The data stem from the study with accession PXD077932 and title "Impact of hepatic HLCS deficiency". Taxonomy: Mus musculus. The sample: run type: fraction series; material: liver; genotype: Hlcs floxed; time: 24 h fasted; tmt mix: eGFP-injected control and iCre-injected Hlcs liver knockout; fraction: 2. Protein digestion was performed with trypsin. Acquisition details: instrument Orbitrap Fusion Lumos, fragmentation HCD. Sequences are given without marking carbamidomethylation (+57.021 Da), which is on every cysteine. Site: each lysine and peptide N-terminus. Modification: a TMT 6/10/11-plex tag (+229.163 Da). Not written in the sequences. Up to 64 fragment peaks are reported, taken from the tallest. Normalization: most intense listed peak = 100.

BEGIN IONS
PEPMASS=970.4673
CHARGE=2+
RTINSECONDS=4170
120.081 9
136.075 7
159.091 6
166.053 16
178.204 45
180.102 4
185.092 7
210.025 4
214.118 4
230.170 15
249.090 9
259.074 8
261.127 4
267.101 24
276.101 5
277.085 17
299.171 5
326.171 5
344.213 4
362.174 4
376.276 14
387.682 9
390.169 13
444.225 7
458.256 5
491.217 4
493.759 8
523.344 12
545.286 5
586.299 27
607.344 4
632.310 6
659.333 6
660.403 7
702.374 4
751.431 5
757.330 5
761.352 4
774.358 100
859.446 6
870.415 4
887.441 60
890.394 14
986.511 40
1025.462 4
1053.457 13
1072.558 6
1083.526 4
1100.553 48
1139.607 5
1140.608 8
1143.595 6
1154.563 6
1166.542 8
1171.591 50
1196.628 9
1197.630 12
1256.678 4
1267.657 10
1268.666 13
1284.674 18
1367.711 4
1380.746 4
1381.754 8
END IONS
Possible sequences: {"NNSNDIVNAIM[Oxidation]ELTM[Oxidation]": 0.99}
Formula: C76[13C]4H135N20[15N]O30S2
Annotated peaks: [(166.053, "y1+"), (267.101, "y2+"), (344.213, "b1+"), (458.256, "b2+"), (545.286, "b3+"), (659.333, "b4+"), (774.358, "b5+"), (887.441, "b6+"), (986.511, "b7+"), (1100.553, "b8+"), (1171.591, "b9+"), (1284.674, "b10+"), (249.090, "y2-H2O+"), (362.174, "y3-H2O+"), (491.217, "y4-H2O+"), (757.330, "b5-NH3+"), (870.415, "b6-NH3+"), (1083.526, "b8-NH3+"), (1154.563, "b9-NH3+"), (1267.657, "b10-NH3+"), (1367.711, "b11-CH4SO+"), (859.446, "a6+"), (1072.558, "a8+"), (1143.595, "a9+"), (1256.678, "a10+"), (214.118, "internal VN"), (259.074, "internal M[Oxidation]E-H2O"), (261.127, "internal IM[Oxidation]"), (277.085, "internal M[Oxidation]E"), (299.171, "internal NAI"), (390.169, "internal IM[Oxidation]E"), (230.170, "cleaved tag"), (1268.666, "b10-NH3+ 13C")]